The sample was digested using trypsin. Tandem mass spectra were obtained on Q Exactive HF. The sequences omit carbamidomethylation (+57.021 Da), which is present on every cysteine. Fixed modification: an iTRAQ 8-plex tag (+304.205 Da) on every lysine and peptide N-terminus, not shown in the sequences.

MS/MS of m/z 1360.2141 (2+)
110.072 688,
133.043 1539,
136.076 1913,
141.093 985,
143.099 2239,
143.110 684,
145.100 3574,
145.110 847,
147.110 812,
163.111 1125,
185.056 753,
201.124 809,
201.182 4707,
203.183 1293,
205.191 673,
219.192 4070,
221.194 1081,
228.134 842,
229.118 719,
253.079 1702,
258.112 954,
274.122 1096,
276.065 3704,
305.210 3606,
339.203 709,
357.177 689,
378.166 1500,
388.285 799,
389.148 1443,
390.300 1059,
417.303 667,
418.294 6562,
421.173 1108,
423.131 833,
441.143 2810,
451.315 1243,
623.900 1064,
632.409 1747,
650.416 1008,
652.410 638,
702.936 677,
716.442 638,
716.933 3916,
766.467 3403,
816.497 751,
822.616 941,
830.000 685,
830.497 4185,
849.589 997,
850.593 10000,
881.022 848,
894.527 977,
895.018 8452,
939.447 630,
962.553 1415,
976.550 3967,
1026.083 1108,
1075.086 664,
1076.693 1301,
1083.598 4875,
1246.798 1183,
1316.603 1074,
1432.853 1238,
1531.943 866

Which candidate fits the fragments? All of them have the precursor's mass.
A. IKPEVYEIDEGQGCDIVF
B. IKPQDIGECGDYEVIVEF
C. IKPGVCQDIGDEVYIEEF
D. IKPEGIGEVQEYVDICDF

D, namely IKPEGIGEVQEYVDICDF. Counting the matched b and y ions gives 3 for A, 2 for B, 2 for C and 12 for D.

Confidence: confident
Ion assignments: 133.043 -> imm(C(cam)); 136.076 -> imm(Y); 201.124 -> internal EV-CO; 228.134 -> internal VQ; 229.118 -> internal EV; 274.122 -> internal IC; 276.065 -> internal CD; 305.210 -> intact tag; 357.177 -> internal EVQ; 378.166 -> internal YVD; 389.148 -> internal DIC; 390.300 -> a1; 418.294 -> b1; 421.173 -> internal QEY; 423.131 -> y3-H2O; 441.143 -> y3; 766.467 -> b9 2+; 830.497 -> b10 2+; 850.593 -> b2; 895.018 -> b11 2+; 976.550 -> b12 2+; 1026.083 -> b13 2+; 1075.086 -> b14-NH3 2+; 1076.693 -> b4; 1083.598 -> b14 2+; 1246.798 -> b6; 1432.853 -> b8